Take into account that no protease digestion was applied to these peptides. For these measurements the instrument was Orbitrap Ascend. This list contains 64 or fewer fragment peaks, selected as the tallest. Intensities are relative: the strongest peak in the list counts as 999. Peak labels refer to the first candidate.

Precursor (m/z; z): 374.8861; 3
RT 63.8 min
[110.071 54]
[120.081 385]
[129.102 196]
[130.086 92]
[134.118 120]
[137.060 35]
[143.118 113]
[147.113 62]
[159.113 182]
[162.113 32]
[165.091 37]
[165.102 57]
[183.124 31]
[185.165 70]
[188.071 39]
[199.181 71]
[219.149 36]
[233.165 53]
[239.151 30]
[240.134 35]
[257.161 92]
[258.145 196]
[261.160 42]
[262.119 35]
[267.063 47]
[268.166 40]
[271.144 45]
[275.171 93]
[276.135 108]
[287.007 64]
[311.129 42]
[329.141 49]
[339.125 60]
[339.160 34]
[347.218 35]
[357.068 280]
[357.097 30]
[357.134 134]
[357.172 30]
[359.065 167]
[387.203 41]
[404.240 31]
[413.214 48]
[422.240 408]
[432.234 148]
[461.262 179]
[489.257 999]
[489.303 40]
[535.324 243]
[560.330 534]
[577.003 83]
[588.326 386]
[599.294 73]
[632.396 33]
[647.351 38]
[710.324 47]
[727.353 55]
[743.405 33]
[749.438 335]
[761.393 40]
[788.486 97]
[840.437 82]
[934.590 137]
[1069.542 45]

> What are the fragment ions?
| m/z | ion |
|---|---|
| 120.081 | imm. F |
| 129.102 | y1-H2O |
| 130.086 | y1-NH3 |
| 147.113 | y1 |
| 233.165 | int. IF-CO |
| 257.161 | y2-H2O |
| 258.145 | y2-NH3 |
| 261.160 | int. IF |
| 262.119 | int. FGG |
| 268.166 | y4++ |
| 275.171 | y2 |
| 276.135 | int. FQ |
| 347.218 | a3 |
| 404.240 | a4 |
| 422.240 | y3 |
| 432.234 | b4 |
| 461.262 | a5 |
| 489.257 | b5 |
| 535.324 | y4 |
| 560.330 | a6 |
| 588.326 | b6 |

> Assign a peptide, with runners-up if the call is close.
1. RAFGGVIFQK (near certain)

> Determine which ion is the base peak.
At m/z 489.257: b5, corresponding to the first 5 residues (RAFGG), charge 1+.

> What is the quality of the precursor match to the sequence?
m/z calculated: 374.8855. Resulting error: +1.7 ppm.